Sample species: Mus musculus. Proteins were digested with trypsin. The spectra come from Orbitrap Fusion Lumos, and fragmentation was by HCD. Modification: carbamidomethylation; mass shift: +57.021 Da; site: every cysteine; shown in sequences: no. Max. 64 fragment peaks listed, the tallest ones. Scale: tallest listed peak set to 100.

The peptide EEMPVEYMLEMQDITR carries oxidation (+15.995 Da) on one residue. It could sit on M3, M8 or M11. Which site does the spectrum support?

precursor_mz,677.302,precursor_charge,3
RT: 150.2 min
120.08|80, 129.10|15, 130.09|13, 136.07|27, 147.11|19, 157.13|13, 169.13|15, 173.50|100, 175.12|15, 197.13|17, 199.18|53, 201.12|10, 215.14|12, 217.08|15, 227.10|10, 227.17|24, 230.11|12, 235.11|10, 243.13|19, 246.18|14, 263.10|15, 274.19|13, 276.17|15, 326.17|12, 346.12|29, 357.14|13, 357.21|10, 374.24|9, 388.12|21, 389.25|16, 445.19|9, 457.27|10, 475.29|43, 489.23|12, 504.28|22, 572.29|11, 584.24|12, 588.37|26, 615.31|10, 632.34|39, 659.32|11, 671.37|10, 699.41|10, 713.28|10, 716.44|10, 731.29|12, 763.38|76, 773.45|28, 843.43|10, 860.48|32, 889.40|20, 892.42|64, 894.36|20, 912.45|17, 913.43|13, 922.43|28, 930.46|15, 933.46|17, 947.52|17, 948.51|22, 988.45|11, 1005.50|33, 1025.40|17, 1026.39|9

b6 at 731.29 and b7 at 894.36 can be matched with the modification on M3, but not with it on M8. Ion(s) y6 at 763.38, y7 at 892.42 and y8 at 1005.50: match for M3, no match for M11. The answer is M3, corresponding to EEM[Oxidation]PVEYMLEMQDITR.

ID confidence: 99%
Peaks accounted for: 136.07 is immonium Y; 175.12 is y1; 276.17 is y2; 326.17 is int PVE; 388.12 is b3-H2O; 389.25 is y3; 489.23 is int PVEY; 504.28 is y4; 584.24 is b5-H2O; 615.31 is y5-NH3; 632.34 is y5; 713.28 is b6-H2O; 731.29 is b6; 763.38 is y6; 892.42 is y7; 894.36 is b7; 1005.50 is y8; 1025.40 is b8
Probably mixed in: LLSEEVFDFSSGQITQVK (3+, m/z 676.35): 147.11 is y1; 227.17 is b2; 246.18 is y2; 374.24 is y3; 475.29 is y4; 572.29 is b5; 588.37 is y5; 671.37 is b6; 773.45 is y7; 860.48 is y8; 933.46 is b8; 947.52 is y9